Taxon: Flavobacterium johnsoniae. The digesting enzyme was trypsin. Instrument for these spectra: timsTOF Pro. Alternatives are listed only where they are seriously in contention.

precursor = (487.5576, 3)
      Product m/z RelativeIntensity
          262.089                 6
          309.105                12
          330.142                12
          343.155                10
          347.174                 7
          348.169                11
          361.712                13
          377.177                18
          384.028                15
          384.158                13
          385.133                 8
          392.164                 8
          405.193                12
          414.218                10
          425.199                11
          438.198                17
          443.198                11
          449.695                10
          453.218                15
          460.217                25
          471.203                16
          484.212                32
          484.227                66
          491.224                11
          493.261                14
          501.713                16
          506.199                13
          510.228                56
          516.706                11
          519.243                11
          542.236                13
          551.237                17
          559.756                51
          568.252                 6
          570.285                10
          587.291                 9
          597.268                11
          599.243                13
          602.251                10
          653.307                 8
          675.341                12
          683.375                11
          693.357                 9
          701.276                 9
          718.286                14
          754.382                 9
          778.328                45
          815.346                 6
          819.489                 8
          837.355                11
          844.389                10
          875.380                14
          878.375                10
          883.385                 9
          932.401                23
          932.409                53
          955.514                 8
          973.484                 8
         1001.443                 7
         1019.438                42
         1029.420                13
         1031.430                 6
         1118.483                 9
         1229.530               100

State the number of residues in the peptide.
Peptide length = 13 residues.

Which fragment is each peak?
347.17 y3+, 484.23 y4+, 778.33 y6+, 875.38 y7+, 438.20 y7++, 932.40 y8+, 1019.44 y9+, 510.23 y9++, 1118.48 y10+, 559.76 y10++, 343.16 b3+, 1229.53 b11+, 330.14 y3-NH3+, 597.27 y5-H2O+, 1001.44 y9-H2O+, 501.71 y9-NH3++, 551.24 y10-NH3++, 425.20 b4-NH3+, 392.16 int PYM, 701.28 int PYMHDG

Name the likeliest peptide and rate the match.
NVEVSGPYMHDGR (confident, 99%)

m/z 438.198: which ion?
Ion: y7++. m/z: 438.198. Corresponds to the last 7 residues (PYMHDGR), charge 2+.

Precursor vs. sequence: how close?
With a calculated m/z of 487.5577, the error comes to -0.3 ppm.

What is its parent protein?
Cytochrome-c peroxidase (BKM63_01095, A0A1J7BYX1), residues 272 to 284; it is shared, with other genes numbering 1.

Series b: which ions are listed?
b3 and b11.